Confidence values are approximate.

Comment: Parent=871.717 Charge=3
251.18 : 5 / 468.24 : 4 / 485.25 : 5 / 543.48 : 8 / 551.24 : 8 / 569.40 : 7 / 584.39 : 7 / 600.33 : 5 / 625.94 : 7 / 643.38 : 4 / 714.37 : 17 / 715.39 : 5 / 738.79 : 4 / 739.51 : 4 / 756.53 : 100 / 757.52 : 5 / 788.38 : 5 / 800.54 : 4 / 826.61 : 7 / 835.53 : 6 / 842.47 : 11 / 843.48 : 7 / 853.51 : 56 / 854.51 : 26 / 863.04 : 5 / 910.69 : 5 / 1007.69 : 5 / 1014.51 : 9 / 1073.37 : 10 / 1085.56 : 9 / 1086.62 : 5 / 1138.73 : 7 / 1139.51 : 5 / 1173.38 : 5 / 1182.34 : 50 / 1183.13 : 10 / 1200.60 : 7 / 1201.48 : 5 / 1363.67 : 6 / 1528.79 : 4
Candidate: HLSMMGHDVEIYDAGDKYGGMMR
ID confidence: 99%
Formula: C110H169N31O35S4
Calculated mass: 2612.1280 Da
Peptide ends: one end was not made by the enzyme
Residues the ladder does not order: H1-L2, G6-H7, D8-E10, G15-D16, G19-R23
Explained peaks:
251.18 : 5 = b2 / 468.24 : 4 = none / 485.25 : 5 = none / 543.48 : 8 = y10^2+ / 551.24 : 8 = y5 / 569.40 : 7 = b10^2+ / 584.39 : 7 = none / 600.33 : 5 = b5 / 625.94 : 7 = b11^2+ / 643.38 : 4 = none / 714.37 : 17 = y6 / 715.39 : 5 = y6 isotope / 738.79 : 4 = y13^2+ / 739.51 : 4 = none / 756.53 : 100 = none / 757.52 : 5 = none / 788.38 : 5 = y21^3+ / 800.54 : 4 = b14^2+ / 826.61 : 7 = none / 835.53 : 6 = none / 842.47 : 11 = y7 / 843.48 : 7 = y7 isotope / 853.51 : 56 = none / 854.51 : 26 = none / 863.04 : 5 = none / 910.69 : 5 = y16^2+ / 1007.69 : 5 = y18^2+ / 1014.51 : 9 = y9 / 1073.37 : 10 = y19^2+ / 1085.56 : 9 = y10 / 1086.62 : 5 = y10 isotope / 1138.73 : 7 = y20^2+ / 1139.51 : 5 = none / 1173.38 : 5 = none / 1182.34 : 50 = y21^2+ / 1183.13 : 10 = none / 1200.60 : 7 = y11 / 1201.48 : 5 = y11 isotope / 1363.67 : 6 = y12 / 1528.79 : 4 = b13

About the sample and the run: The sample was taken from Cutibacterium granulosum DSM 20700. Cleavage enzyme: trypsin. Run on Orbitrap Fusion Lumos, fragmented with CID. Fragment tolerance: 0.5 m/z.